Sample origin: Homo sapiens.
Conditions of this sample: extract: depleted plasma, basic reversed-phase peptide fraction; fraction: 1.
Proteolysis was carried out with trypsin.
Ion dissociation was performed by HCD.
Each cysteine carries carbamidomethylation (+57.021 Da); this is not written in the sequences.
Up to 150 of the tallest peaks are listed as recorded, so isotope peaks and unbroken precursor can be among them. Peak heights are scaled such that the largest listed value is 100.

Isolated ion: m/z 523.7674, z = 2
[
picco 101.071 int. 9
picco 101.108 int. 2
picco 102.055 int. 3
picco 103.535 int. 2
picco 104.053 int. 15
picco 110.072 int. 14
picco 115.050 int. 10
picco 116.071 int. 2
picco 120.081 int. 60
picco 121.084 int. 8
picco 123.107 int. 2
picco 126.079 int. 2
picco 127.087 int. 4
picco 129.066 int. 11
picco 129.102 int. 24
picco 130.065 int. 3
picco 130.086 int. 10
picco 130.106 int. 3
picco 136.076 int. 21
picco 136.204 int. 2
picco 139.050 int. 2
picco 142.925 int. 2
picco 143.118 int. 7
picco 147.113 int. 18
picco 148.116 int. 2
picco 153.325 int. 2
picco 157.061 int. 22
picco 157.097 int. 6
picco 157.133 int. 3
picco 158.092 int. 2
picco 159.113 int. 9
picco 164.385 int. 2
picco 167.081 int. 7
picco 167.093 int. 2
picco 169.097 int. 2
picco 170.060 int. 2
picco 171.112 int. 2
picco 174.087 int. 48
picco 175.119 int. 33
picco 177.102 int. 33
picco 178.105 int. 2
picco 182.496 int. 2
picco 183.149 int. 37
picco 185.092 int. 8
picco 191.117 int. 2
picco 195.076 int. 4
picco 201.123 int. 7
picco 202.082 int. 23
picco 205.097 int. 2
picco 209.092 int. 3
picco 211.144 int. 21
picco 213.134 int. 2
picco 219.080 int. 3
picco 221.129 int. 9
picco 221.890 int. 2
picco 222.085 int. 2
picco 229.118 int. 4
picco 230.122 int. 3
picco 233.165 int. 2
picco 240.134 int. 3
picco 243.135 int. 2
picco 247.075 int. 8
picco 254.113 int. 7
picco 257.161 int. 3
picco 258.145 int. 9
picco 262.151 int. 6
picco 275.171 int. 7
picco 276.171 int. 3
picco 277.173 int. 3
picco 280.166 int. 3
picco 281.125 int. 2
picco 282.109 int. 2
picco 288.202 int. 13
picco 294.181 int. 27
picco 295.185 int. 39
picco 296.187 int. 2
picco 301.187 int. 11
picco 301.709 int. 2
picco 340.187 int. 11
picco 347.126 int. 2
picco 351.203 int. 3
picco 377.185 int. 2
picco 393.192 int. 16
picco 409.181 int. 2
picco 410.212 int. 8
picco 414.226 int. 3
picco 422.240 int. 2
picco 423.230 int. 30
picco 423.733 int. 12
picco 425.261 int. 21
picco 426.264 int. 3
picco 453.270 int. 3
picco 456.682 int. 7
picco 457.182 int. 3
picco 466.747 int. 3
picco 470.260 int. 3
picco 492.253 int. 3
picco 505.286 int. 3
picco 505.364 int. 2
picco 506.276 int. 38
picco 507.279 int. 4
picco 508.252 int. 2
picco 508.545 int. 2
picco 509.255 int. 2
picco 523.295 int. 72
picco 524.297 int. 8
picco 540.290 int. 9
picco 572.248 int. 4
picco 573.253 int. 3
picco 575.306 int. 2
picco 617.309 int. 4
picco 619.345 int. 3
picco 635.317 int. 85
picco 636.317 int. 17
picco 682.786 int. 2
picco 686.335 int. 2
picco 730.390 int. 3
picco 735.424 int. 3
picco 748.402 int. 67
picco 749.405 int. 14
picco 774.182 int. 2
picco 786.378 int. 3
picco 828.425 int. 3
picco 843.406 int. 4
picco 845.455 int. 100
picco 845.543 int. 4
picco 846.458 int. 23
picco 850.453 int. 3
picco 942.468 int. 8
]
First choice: NSPLEIMSR, probability 0.99
Molecular formula: C43H75N13O15S | Precursor mass error: -2.3 ppm | Share of listed intensity explained: 49% | Taxon: Homo sapiens | Order not shown by the fragments: none
Identified fragments:
y1	175.12
y2	262.15
y3	393.19
y4	506.28
y5	635.32
y6	748.40
y7	845.46
y7²⁺	423.23
y8²⁺	466.75
b2	202.08
y1-NH3	158.09
y5-H2O	617.31
y6-H2O	730.39
y7-NH3	828.43
y7-H2O²⁺	414.23
b3-H2O	281.13
b3-NH3	282.11
a2	174.09
internal SP-CO	157.10
internal SP-H2O	167.08
internal PL-CO	183.15
internal SP	185.09
internal PL	211.14
internal MS	219.08
internal LE	243.14
internal PLE	340.19
internal PLEI	453.27
E immonium	102.06
M immonium	104.05
y7²⁺ 13C	423.73
y4 13C	507.28
y5 13C	636.32
y6 13C	749.41
y7 13C	846.46